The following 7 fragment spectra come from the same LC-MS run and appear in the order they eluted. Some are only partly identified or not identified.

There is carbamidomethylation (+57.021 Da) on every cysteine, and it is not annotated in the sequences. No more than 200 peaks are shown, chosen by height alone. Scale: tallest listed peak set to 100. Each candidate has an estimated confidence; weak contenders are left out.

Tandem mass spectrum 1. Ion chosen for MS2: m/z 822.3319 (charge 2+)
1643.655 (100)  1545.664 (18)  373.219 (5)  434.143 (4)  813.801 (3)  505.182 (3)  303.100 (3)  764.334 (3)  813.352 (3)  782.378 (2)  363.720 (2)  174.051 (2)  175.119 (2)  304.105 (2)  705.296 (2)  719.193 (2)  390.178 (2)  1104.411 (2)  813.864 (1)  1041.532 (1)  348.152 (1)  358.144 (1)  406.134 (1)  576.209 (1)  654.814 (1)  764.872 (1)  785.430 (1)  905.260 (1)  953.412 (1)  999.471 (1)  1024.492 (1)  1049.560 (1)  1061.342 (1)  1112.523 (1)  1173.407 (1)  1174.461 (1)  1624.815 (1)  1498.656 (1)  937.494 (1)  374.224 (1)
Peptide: [+42.0106]-MEMAAEDGARS[+79.9663]PTR
Certainty: 90%
Close rivals: -
Bonds covered: 6 of 13
Labelled peaks: 175.119 = y_1+; 373.219 = y_3+; 303.100 = b_2+; 434.143 = b_3+; 505.182 = b_4+; 576.209 = b_5+; 1112.523 = y_11-H3PO4+; 1643.655 = parent+; 374.224 = y_3+ isotope

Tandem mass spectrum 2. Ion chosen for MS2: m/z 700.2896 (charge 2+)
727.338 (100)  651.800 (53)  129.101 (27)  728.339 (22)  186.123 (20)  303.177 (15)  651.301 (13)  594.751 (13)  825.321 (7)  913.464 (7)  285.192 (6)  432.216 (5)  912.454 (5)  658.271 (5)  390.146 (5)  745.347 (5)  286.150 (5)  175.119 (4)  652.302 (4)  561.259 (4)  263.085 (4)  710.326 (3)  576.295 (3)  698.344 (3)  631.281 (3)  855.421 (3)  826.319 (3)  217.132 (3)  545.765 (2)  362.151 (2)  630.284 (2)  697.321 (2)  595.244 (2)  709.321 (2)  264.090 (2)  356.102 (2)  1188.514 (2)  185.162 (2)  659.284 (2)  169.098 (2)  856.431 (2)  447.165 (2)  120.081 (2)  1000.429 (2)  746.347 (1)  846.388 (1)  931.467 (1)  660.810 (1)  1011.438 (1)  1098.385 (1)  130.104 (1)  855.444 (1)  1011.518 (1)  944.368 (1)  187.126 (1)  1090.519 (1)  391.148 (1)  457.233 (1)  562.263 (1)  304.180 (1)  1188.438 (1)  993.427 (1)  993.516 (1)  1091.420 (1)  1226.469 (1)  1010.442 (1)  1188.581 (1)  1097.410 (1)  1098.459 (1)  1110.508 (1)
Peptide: unidentified

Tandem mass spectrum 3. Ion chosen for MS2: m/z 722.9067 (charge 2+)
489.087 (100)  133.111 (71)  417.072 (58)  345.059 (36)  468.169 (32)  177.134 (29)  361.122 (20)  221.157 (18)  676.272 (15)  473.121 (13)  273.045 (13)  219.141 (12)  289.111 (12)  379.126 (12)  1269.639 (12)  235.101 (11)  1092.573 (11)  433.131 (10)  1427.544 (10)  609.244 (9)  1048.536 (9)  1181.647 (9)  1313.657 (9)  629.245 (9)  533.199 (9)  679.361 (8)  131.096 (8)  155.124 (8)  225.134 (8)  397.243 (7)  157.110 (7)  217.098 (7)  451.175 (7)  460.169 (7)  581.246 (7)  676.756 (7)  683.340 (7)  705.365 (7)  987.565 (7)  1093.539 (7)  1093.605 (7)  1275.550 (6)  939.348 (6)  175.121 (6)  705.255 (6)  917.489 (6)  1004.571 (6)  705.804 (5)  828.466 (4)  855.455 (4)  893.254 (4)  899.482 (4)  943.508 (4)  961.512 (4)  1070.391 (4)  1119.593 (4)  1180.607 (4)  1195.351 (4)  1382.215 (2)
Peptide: unassigned

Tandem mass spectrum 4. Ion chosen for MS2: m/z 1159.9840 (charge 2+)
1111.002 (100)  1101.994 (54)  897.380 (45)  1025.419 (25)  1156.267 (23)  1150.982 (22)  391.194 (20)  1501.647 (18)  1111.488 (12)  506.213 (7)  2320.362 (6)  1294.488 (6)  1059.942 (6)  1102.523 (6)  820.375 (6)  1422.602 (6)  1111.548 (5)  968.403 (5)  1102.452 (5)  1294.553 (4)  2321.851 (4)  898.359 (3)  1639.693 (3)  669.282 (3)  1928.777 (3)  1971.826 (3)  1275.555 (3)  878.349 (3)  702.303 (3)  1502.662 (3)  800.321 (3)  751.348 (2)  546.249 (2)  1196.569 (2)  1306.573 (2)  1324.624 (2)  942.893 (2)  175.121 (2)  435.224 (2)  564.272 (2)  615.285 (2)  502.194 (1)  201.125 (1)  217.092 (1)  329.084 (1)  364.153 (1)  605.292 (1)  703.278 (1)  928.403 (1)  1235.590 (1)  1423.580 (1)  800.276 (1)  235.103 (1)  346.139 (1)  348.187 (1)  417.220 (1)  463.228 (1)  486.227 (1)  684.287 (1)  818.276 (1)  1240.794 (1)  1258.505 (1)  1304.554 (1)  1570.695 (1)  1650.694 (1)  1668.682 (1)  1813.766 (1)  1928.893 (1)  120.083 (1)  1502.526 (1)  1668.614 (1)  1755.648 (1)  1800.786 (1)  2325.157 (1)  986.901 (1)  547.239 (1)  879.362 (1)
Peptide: TVFSESS[+79.9663]PELHGAPMYDSER
Certainty: 95%
Close rivals: -
Bonds covered: 15 of 19
Labelled peaks: 175.121 = y_1+; 391.194 = y_3+; 506.213 = y_4+; 669.282 = y_5+; 800.321 = y_6+; 897.380 = y_7+; 968.403 = y_8+; 1025.419 = y_9+; 1275.555 = y_11+; 1501.647 = y_13+; 751.348 = y_13++; 1668.682 = y_14+; 878.349 = y_15++; 942.893 = y_16++; 1059.942 = y_18++; 201.125 = b_2+; 348.187 = b_3+; 435.224 = b_4+; 564.272 = b_5+; 1294.553 = b_11+; 1422.602 = b_13+; 1650.694 = b_15+; 1813.766 = b_16+; 1928.777 = b_17+; 1570.695 = y_14-H3PO4+; 417.220 = b_4-H2O+; 546.249 = b_5-H2O+; 800.276 = b_7-H2O+; 1196.569 = b_11-H3PO4+; 1324.624 = b_13-H3PO4+; 898.359 = b_16-H2O++; 1111.002 = parent-H3PO4++; 1150.982 = parent-H2O++; 346.139 = internal-FSE-H2O; 364.153 = internal-FSE; 120.083 = F immonium; 1502.662 = y_13+ isotope

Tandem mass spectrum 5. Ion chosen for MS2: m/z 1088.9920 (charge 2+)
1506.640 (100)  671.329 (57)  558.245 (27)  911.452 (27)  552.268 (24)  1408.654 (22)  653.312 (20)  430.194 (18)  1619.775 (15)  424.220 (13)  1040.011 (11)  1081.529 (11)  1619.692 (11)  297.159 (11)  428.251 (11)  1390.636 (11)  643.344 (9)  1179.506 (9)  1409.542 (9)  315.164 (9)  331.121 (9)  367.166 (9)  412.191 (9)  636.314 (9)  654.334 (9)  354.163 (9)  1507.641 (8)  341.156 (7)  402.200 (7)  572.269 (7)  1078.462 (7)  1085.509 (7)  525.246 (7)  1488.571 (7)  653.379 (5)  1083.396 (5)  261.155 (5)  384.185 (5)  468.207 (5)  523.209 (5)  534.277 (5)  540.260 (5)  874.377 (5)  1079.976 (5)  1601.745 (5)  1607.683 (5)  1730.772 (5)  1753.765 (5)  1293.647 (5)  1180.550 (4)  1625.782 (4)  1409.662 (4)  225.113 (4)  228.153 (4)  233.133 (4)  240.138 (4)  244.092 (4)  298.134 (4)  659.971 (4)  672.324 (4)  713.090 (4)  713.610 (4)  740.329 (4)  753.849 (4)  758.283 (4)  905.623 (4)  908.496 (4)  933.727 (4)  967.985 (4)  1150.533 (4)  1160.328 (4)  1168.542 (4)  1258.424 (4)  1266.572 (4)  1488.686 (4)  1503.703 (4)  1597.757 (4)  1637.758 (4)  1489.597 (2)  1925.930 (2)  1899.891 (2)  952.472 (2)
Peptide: AGDSVQLPTETS[+79.9663]PYVQYNK
Certainty: 98%
Close rivals: -
Bonds covered: 11 of 18
Labelled peaks: 261.155 = y_2+; 424.220 = y_3+; 552.268 = y_4+; 911.452 = y_7+; 1078.462 = y_8+; 1179.506 = y_9+; 1506.640 = y_12+; 244.092 = b_3+; 331.121 = b_4+; 430.194 = b_5+; 558.245 = b_6+; 671.329 = b_7+; 1753.765 = b_16+; 1408.654 = y_12-H3PO4+; 1489.597 = y_12-NH3+; 1601.745 = y_13-H2O+; 1730.772 = y_14-NH3+; 412.191 = b_5-H2O+; 653.312 = b_7-H2O+; 1081.529 = b_11-H2O+; 1168.542 = b_12-H3PO4+; 1607.683 = b_15-H2O+; 402.200 = a_5+; 1040.011 = parent-H3PO4++; 1079.976 = parent-H2O++; 315.164 = internal-SVQ; 428.251 = internal-SVQL; 1409.662 = y_12-H3PO4+ isotope; 1507.641 = y_12+ isotope

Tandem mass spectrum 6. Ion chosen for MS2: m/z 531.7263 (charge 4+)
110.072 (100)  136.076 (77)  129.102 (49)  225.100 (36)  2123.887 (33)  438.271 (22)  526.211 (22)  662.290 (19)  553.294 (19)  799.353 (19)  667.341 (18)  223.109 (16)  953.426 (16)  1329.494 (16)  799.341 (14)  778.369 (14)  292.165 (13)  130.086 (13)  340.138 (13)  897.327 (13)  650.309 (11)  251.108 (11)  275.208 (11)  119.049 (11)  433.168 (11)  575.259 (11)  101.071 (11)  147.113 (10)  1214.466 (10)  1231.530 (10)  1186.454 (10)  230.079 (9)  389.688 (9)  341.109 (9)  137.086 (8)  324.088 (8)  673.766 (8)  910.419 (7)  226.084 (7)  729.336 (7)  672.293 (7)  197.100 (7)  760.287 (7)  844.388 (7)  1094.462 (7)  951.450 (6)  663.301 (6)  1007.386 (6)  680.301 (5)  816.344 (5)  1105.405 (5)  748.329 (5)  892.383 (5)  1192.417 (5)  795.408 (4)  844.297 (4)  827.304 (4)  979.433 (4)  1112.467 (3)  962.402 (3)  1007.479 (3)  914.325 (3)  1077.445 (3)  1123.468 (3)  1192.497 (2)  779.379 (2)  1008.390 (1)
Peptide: HSYGERS[+79.9663]PGYDQNDYKK
Certainty: 90%
Close rivals: -
Bonds covered: 10 of 16
Labelled peaks: 147.113 = y_1+; 275.208 = y_2+; 438.271 = y_3+; 553.294 = y_4+; 667.341 = y_5+; 795.408 = y_6+; 910.419 = y_7+; 225.100 = b_2+; 897.327 = b_7+; 526.211 = b_9++; 1214.466 = b_10+; 1329.494 = b_11+; 129.102 = y_1-H2O+; 130.086 = y_1-NH3+; 650.309 = y_5-NH3+; 778.369 = y_6-NH3+; 389.688 = y_6-NH3++; 799.353 = b_7-H3PO4+; 953.426 = b_9-H3PO4+; 1231.530 = b_11-H3PO4+; 680.301 = b_12-H3PO4++; 2123.887 = parent+; 230.079 = internal-ND; 292.165 = internal-YK; 101.071 = Q immonium; 110.072 = H immonium; 136.076 = Y immonium; 779.379 = y_6-NH3+ isotope

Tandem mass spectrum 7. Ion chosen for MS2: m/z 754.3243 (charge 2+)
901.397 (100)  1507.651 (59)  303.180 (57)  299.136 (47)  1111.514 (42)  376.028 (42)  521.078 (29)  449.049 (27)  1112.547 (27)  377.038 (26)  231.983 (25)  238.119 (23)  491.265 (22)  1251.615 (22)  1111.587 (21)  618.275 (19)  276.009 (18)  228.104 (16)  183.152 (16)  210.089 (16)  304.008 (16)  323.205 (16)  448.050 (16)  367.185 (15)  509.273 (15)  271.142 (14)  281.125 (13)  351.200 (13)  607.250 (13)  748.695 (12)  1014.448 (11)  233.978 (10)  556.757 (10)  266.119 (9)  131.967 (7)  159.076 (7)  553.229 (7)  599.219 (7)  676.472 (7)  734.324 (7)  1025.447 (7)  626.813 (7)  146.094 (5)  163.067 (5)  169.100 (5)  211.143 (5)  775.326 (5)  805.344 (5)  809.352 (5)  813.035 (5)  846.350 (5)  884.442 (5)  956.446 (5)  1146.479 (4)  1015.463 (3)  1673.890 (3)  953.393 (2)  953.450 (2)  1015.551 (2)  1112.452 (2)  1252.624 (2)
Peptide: ASS[+79.9663]APIPADEADQR
Certainty: 90%
Close rivals: -
Bonds covered: 6 of 13
Labelled peaks: 303.180 = y_2+; 618.275 = y_5+; 901.397 = y_8+; 1111.514 = y_10+; 159.076 = b_2+; 607.250 = b_6+; 775.326 = b_8+; 1251.615 = y_12-H3PO4+; 299.136 = b_4-H3PO4+; 509.273 = b_6-H3PO4+; 1252.624 = y_12-H3PO4+ isotope

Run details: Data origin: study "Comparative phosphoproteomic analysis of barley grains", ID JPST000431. The sample: organism: Hordeum vulgare; material: seed embryo; extract: phosphopeptide enrichment (HAMMOC). The enzyme used for digestion was trypsin. What were the spectra measured on? TripleTOF 5600.